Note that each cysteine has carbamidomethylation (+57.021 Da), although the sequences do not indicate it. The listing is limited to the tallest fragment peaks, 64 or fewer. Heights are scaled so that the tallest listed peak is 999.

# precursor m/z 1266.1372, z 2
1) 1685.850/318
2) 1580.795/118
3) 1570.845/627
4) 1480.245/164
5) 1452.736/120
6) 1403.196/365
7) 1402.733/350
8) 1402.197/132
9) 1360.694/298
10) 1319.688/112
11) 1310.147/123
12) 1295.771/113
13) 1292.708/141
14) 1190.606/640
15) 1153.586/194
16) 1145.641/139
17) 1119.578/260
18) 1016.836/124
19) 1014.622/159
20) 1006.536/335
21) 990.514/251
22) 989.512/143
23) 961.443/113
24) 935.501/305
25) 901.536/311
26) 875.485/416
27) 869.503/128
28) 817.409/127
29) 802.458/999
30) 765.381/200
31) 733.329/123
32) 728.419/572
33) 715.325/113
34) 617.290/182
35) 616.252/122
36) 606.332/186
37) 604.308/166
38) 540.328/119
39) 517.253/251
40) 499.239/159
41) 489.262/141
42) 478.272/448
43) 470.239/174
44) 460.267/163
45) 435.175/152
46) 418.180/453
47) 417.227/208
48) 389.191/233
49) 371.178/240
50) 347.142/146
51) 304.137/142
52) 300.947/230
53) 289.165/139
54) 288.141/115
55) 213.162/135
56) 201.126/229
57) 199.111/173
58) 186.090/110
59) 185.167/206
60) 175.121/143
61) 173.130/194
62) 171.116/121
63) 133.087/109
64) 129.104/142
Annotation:
m/z 175.121: y1 +R
m/z 289.165: y2 +N
m/z 417.227: y3 +Q
m/z 728.419: y6 +PTL
m/z 875.485: y7 +F
m/z 990.514: y8 +D
m/z 1190.606: y10 +AE
m/z 1360.694: y12 +GI
m/z 1570.845: y14 +PL
m/z 347.142: b3 +TMN
m/z 418.180: b4 +A
m/z 517.253: b5 +V
m/z 733.329: b7 +SE
m/z 961.443: b9 +ID
m/z 499.239: b5-H2O
Suggested sequence: TMNAVSEIDPLGIAEDFPTLQNR
Confidence: 0.90
Mods: none; Formula: C109H175N29O38S; Order not shown by the fragments: T1-N3, S6-E7, I8-D9, P10-L11, G12-I13, A14-E15, P18-L20

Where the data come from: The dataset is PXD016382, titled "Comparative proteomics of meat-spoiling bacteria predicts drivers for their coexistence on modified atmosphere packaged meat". The sample: material: bacterial cells; medium: meat simulation medium; time: exponential growth phase. Proteins were subjected to digestion with trypsin. Setup: Q Exactive HF-X, HCD.